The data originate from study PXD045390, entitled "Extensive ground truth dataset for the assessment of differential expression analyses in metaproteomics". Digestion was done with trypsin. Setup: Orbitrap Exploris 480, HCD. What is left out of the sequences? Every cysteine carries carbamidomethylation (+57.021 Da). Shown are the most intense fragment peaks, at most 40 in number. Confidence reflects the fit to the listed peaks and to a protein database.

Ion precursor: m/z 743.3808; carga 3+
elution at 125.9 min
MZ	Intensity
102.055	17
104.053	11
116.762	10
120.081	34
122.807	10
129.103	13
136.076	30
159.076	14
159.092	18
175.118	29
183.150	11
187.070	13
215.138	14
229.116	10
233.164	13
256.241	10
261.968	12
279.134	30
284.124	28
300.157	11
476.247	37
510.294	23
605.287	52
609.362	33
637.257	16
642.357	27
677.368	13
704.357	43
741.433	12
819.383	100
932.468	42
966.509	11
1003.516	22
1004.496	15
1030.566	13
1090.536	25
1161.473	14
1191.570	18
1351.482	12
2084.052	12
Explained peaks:
- y1, 175.118
- y4, 476.247
- y5, 605.287
- y6, 704.357
- y7, 819.383
- y8, 932.468
- y9, 1003.516
- y10, 1090.536
- y11, 1191.570
- b2, 187.070
- b3, 284.124
- b5, 510.294
- b6, 609.362
- b9, 966.509
- a2, 159.076
- int. ALD, 300.157
- Imm-E, 102.055
Putative IDs:
1) DAPILVLDEATSALDVETEAR (99%)
Mods: none | Theoretical neutral mass: 2227.1220 Da | Share of listed intensity explained: 59% | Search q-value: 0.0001